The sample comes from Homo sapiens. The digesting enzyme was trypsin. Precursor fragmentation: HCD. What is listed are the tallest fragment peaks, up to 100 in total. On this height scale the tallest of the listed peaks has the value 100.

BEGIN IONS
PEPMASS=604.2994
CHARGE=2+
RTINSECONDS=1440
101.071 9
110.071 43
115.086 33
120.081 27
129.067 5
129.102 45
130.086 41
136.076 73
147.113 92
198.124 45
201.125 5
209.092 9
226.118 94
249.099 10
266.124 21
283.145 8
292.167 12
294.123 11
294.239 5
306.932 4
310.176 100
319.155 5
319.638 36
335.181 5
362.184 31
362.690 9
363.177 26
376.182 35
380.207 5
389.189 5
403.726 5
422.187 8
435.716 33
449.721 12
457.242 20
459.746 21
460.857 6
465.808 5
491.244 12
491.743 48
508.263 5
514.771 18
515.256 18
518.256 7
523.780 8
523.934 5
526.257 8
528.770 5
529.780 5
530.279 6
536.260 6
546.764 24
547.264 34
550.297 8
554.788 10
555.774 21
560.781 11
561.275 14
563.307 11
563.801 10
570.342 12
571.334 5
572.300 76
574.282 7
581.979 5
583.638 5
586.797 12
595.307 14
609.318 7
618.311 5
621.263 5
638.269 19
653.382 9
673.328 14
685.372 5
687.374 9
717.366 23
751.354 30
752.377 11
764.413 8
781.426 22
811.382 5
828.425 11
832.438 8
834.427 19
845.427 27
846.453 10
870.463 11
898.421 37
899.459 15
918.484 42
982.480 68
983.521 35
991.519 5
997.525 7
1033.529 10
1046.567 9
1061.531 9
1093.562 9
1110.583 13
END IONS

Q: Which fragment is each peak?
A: y1 +K (147.113), y2 +Y (310.176), y3 +F (457.242), y5 +M[Oxidation]L (717.366), y6 +Q (845.427), y7 +H (982.480), y7^2 (491.743), y8^2 +Q (555.774), b2 +PQ (226.118), b3 +H (363.177), b5 +QM[Oxidation] (638.269), b5^2 (319.638), b6 +L (751.354), b6^2 (376.182), b7 +F (898.421), b7^2 (449.721), y1-18 (129.102), y1-17 (130.086), y2-18 (292.167), y6-64 (781.426), y7-64 (918.484), y7-64^2 (459.746), y8-17^2 (547.264), b2-17 (209.092), b7-64 (834.427), a2 (198.124), a3 (335.181), precursor-64^2 (572.300), QH internal (266.124), Imm-Q (101.071), Imm-H (110.071), Imm-F (120.081), Imm-Y (136.076)

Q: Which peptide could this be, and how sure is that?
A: {"PQHQM[Oxidation]LFYK": "almost certain, 99%"}

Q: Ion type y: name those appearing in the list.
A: y1, y2, y3, y5, y6, y7 and y8.

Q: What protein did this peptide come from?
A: Platelet endothelial cell adhesion molecule (PECAM1, P16284), residues 69 to 77.

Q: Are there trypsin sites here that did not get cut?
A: Zero.